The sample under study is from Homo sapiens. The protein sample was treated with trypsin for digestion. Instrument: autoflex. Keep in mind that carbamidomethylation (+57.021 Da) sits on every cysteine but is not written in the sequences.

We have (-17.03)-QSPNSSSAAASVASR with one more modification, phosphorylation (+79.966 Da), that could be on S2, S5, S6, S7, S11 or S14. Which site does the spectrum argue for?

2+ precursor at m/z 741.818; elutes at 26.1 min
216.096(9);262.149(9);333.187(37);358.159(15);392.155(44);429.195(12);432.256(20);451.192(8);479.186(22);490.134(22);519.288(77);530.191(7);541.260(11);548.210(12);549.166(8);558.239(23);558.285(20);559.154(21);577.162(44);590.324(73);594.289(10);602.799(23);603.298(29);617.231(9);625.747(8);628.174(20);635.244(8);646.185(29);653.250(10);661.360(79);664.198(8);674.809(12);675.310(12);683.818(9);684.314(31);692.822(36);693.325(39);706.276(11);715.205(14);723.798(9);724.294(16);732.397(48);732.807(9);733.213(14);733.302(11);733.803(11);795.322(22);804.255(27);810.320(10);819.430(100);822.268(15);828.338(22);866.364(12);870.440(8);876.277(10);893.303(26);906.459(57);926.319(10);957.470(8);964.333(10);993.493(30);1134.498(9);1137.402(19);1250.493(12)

The modification resides on S2; written in full, (-17.03)-QS(+79.97)PNSSSAAASVASR. Placement on S2 fits b4 at 490.134, y13(2+) at 602.799 and y11 at 993.493; placement on S5 does not. S2 accounts for b5 at 577.162, y10 at 906.459 and y11 at 993.493, which S6 cannot do. Placement on S2 fits b5 at 577.162, y9 at 819.430 and y10 at 906.459; placement on S7 does not.

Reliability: confident
Peaks accounted for:
262.149,y2
333.187,y3
432.256,y4
519.288,y5
590.324,y6
661.360,y7
732.397,y8
819.430,y9
906.459,y10
993.493,y11
602.799,y13(2+)
490.134,b4
577.162,b5
664.198,b6
822.268,b8
893.303,b9
964.333,b10
594.289,y13-NH3(2+)
392.155,b4-H3PO4
479.186,b5-H3PO4
559.154,b5-H2O
646.185,b6-H2O
653.250,b7-H3PO4
733.213,b7-H2O
724.294,b8-H3PO4
804.255,b8-H2O
795.322,b9-H3PO4
876.277,b9-NH3
866.364,b10-H3PO4
549.166,a5
692.822,parent-H3PO4(2+)
732.807,parent-H2O(2+)
733.302,parent-NH3(2+)
603.298,y13(2+) M+1
693.325,parent-H3PO4(2+) M+1
733.803,parent-NH3(2+) M+1